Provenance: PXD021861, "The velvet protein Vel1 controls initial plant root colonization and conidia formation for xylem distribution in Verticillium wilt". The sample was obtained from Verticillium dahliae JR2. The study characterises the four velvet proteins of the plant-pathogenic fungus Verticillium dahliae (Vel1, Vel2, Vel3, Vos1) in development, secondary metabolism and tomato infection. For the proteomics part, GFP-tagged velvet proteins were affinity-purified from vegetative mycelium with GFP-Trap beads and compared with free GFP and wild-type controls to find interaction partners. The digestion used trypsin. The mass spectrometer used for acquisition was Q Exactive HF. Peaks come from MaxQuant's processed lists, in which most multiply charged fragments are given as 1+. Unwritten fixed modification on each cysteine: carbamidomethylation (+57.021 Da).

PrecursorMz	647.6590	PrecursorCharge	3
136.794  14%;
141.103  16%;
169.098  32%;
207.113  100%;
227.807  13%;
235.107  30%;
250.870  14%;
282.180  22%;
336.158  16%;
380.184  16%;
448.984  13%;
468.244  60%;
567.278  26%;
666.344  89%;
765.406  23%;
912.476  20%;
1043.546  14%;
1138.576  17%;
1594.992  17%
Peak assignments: internal PA-CO (141.103), internal PA (169.098), a2 (207.113), b2 (235.107), internal PAL (282.180), b3 (336.158), internal PALAD (468.244), y5 (567.278), y6 (666.344), y7 (765.406), y8 (912.476), y10 (1138.576)
Proposed sequence: SFTPALADPEFVVSDFAK - high, 90%
Mods: none | Molecular formula: C91H133N19O28 | Calculated monoisotopic mass: 1939.9567 Da | Explained intensity: 82% | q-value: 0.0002 | Observed mass: 1939.955 Da | Order not shown by the fragments: S1-F2, P4-D8, P9-E10, S14-K18